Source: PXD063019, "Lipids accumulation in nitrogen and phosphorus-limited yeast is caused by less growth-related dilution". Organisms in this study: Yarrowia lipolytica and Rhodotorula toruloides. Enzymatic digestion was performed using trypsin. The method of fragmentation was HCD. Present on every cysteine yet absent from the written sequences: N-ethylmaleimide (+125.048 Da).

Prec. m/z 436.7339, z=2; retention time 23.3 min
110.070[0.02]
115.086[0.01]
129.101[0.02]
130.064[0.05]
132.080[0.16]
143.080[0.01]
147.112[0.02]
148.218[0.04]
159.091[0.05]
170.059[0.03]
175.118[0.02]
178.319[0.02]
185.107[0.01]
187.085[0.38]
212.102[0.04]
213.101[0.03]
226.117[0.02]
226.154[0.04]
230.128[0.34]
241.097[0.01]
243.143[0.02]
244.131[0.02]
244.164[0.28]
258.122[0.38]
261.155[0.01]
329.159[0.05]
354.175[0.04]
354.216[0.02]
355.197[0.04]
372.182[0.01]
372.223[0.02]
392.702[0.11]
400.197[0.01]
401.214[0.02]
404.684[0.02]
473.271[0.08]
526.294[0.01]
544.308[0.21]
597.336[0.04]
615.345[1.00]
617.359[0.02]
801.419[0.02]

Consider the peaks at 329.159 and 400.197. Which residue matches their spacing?
Peak-to-peak difference 71.038; matches alanine (A), residue mass 71.037.

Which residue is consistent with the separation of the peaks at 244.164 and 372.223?
The separation is 128.059, consistent with glutamine (Q) at residue mass 128.059.

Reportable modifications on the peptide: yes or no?
No, none to report.

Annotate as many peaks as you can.
115.086 (internal AA-28), 129.101 (y1-18), 143.080 (internal AA), 147.112 (y1), 159.091 (immonium W), 226.117 (internal QP), 226.154 (y2-18), 230.128 (a2), 244.164 (y2), 258.122 (b2), 329.159 (b3), 355.197 (y3-17), 372.223 (y3), 392.702 (y7-17^2), 400.197 (b4), 401.214 (y7^2), 473.271 (y4), 526.294 (y5-18), 544.308 (y5), 597.336 (y6-18), 615.345 (y6), 801.419 (y7)

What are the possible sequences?
AWAATQPK, probability 90%

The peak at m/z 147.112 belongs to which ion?
m/z 147.112 is identified as y1, representing the last residue (K), charge 1+.

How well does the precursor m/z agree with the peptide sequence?
Error -2.2 ppm vs. calculated m/z 436.7349.

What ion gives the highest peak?
The peak at m/z 615.345 is the ion y6, which here means the last 6 residues (AATQPK), charge 1+.